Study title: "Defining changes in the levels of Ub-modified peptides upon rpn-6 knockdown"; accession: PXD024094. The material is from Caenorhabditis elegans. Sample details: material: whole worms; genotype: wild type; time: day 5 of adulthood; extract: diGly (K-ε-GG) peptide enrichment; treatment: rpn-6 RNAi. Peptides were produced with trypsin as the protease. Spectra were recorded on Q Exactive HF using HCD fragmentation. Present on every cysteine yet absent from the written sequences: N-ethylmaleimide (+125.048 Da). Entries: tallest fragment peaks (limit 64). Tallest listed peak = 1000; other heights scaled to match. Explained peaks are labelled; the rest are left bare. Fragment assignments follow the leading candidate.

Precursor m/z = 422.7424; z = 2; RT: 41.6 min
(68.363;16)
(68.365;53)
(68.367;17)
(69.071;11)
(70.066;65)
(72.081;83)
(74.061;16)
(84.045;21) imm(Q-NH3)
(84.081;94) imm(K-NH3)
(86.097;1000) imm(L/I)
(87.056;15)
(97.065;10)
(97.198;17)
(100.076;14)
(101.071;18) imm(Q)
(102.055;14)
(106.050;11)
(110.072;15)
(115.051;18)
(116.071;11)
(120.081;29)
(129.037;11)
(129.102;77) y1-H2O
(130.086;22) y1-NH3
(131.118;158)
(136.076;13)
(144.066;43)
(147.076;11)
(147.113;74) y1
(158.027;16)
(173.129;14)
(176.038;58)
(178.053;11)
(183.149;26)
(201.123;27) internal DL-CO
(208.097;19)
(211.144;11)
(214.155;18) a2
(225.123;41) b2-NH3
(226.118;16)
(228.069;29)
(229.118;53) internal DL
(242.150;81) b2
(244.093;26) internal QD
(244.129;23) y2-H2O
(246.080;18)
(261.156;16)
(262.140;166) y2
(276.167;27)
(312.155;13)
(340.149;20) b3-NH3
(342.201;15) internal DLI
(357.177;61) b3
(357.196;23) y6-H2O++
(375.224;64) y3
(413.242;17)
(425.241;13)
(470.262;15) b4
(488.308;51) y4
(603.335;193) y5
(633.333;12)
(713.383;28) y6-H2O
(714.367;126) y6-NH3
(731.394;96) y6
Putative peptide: LQDLIDK (0.99)
Molecular formula: C37H65N9O13; Monoisotopic mass: 843.4702 Da; Precursor error: +0.1 ppm; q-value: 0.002; From protein: Myosin-4 (unc-54, P02566); Protein's organism: Caenorhabditis elegans